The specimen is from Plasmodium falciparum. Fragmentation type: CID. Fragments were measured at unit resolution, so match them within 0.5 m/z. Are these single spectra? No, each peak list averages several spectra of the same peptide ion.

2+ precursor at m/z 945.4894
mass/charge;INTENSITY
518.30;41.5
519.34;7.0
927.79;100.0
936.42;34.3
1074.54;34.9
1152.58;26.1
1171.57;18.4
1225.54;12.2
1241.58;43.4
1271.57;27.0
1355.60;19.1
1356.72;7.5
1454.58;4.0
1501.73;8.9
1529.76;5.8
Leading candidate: ITFGLSNNNLLANQENK - tentative
Peak labels: y4 (518.30) | y4 isotope (519.34) | precursor-H2O²⁺ (936.42) | b10 (1074.54) | b12-NH3 (1241.58) | y11 (1271.57) | b13-NH3 (1355.60) | b13-NH3 isotope (1356.72) | y13-NH3 (1454.58)